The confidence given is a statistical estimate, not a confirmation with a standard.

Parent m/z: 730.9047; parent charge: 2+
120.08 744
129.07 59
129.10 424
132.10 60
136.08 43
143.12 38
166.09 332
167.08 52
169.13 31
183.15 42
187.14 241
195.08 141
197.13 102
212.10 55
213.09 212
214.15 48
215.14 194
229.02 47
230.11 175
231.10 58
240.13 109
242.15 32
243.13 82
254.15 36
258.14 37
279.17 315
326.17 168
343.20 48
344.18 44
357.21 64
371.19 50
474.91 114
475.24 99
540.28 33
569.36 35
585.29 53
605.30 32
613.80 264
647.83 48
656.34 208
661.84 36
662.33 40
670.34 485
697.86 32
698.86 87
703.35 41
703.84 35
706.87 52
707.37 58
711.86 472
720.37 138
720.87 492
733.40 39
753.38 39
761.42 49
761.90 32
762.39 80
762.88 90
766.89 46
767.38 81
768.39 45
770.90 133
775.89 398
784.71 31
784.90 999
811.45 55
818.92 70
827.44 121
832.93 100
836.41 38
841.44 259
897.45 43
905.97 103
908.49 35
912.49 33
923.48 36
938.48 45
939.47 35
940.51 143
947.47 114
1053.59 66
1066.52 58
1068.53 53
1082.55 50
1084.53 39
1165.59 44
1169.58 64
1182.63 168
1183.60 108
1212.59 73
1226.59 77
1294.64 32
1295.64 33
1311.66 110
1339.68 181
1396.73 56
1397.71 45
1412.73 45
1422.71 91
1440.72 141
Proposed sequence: KVDLLNQEIEFL
Reliability: 99%
Not ruled out: n/a
PTMs: none
Intensity explained: 17%
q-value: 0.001
Protein match: Keratin, type II cytoskeletal 2 epidermal (KRT2, P35908)
Position in protein: 302-313
Neutral mass: 1459.795 Da
Fragment assignments: imm(F) (120.08), y1+ (132.10), y2+ (279.17), b3-NH3+ (326.17), b3+ (343.20), b5+ (569.36), b11-H2O++ (656.34), b8-NH3+ (923.48), b8+ (940.51), b9+ (1053.59), b10-NH3+ (1165.59), b10+ (1182.63)
Probable second peptide in the scan: KEVFTRFC(+57.02)TGLTQIETLF, charge 3, m/z 730.71; its peaks: y1+ (166.09), b2+ (258.14), b3+ (357.21), b7+ (908.49), b8+ (1068.53), b10+ (1226.59), b11+ (1339.68)

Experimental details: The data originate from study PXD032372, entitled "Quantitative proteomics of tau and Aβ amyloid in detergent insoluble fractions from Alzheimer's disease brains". Origin (species): Homo sapiens. Protein digestion was performed with Lys-N. Mass spectrometer Orbitrap Eclipse, fragmentation HCD.